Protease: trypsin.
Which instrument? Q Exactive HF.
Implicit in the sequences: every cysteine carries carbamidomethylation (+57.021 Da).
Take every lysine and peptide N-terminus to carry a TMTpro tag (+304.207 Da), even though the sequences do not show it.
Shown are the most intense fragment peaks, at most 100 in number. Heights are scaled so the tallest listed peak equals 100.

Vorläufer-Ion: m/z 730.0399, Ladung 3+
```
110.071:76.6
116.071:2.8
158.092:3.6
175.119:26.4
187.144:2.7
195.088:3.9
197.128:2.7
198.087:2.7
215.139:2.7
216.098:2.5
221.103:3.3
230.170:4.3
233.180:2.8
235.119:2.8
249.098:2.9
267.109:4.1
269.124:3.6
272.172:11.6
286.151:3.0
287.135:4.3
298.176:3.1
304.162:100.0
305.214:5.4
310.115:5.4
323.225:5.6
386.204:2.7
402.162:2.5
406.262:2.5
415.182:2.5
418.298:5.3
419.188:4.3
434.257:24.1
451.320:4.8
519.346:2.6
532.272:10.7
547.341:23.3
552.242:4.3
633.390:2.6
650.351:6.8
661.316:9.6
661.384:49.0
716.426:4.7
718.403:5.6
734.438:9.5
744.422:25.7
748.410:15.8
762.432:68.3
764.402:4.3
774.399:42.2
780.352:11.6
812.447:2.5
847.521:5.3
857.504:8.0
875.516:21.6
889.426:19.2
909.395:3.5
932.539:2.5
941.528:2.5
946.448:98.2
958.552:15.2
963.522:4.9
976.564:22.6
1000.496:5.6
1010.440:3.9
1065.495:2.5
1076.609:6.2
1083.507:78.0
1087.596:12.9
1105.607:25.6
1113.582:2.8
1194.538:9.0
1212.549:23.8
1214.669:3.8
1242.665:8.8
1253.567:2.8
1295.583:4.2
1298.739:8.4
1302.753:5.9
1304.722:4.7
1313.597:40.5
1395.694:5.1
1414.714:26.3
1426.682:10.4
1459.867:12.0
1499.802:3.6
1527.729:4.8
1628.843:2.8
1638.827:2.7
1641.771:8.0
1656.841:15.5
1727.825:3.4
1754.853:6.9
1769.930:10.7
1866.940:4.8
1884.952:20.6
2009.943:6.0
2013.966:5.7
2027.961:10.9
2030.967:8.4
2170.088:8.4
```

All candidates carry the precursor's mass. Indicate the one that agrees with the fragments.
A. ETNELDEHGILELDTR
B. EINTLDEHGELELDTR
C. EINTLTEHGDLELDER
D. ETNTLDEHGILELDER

It is C, EINTLTEHGDLELDER. Matched b and y fragment ions: 4 for A, 12 for B, 29 for C and 14 for D.

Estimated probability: 99%
Ions assigned:
immonium H: 110.071
y1-NH3: 158.092
y1: 175.119
int(TL-CO): 187.144
int(HG): 195.088
int(TL-H2O): 197.128
int(NT-H2O): 198.087
int(TL): 215.139
int(NT): 216.098
int(EH-H2O): 249.098
int(EH): 267.109
y2-H2O: 286.151
y2-NH3: 287.135
y2: 304.162
tag ion: 305.214
int(HGD): 310.115
y3-NH3: 402.162
a1: 406.262
int(GDLE): 415.182
y3: 419.188
b1: 434.257
a2: 519.346
y4: 532.272
b2: 547.341
a3: 633.390
b9^2: 650.351
y5: 661.316
b3: 661.384
a4: 734.438
b4-H2O: 744.422
b4: 762.432
b11^2: 764.402
y6: 774.399
a5: 847.521
b5-H2O: 857.504
b5: 875.516
y7: 889.426
y8: 946.448
b6-H2O: 958.552
b6: 976.564
y9-H2O: 1065.495
y9: 1083.507
b7-H2O: 1087.596
b7: 1105.607
y10-H2O: 1194.538
y10: 1212.549
a8: 1214.669
b8: 1242.665
y11-H2O: 1295.583
y11: 1313.597
b10: 1414.714
y12: 1426.682
y13: 1527.729
a12: 1628.843
b12-H2O: 1638.827
y14: 1641.771
b12: 1656.841
y15: 1754.853
b13: 1769.930
b14-H2O: 1866.940
b14: 1884.952